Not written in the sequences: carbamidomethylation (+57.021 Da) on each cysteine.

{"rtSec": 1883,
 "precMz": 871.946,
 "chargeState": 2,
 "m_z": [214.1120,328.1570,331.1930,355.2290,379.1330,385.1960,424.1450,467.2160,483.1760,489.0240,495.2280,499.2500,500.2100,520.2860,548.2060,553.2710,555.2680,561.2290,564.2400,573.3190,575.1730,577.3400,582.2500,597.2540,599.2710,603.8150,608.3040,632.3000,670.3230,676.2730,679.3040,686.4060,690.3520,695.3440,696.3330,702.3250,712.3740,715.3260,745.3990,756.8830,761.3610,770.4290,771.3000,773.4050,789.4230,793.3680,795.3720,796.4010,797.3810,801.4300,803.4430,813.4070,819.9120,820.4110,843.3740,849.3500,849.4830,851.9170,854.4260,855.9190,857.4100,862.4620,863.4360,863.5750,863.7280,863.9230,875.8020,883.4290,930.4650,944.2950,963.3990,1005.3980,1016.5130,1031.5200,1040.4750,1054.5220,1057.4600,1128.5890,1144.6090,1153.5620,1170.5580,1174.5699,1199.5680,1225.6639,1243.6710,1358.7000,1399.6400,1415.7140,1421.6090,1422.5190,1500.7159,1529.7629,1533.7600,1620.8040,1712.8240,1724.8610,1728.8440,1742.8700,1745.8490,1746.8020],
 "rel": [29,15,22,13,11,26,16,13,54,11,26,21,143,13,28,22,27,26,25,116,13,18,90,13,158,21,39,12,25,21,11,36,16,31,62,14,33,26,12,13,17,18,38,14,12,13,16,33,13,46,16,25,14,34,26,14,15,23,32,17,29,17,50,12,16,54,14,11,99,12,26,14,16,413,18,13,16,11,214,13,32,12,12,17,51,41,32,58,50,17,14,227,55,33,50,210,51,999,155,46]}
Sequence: NVNGDVITEDIELSPK
Assignment confidence: 99%
PTMs: none
Molecular formula: C74H123N19O29
Bonds covered: 11 of 15
Protein match: Carrier domain-containing protein (PDIGIT_LOCUS15739, A0A9W4XVL8)
Position in protein: 3677-3692
Taxon: Periconia digitata
Precursor neutral mass: 1741.877 Da
Fragment matches: 331.1930 (y(3)); 573.3190 (y(5)); 686.4060 (y(6)); 801.4300 (y(7)); 930.4650 (y(8)); 1031.5200 (y(9)); 1144.6090 (y(10)); 1243.6710 (y(11)); 1358.7000 (y(12)); 1415.7140 (y(13)); 1529.7629 (y(14)); 328.1570 (b(3)); 500.2100 (b(5)); 599.2710 (b(6)); 712.3740 (b(7)); 813.4070 (b(8)); 1057.4600 (b(10)); 1170.5580 (b(11)); 1225.6639 (y(11)-H2O); 756.8830 (y(14)-NH3^2); 483.1760 (b(5)-NH3); 582.2500 (b(6)-NH3); 695.3440 (b(7)-NH3); 863.4360 (p-NH3^2); 1742.8700 (p)

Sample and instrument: Organism of origin: Periconia digitata. Mycelium ground in liquid nitrogen, sequential Tris/NaCl/urea/guanidine extraction, reduction, alkylation, trypsin digestion, C18 cleanup; nanoUHPLC timsTOF Pro PASEF DDA, Aurora C18 column, 57 min gradient. Conditions of this sample: strain: Y3 (CNCM I-4278); material: mycelium. Enzyme used for proteolysis: trypsin. What were the spectra measured on? timsTOF Pro.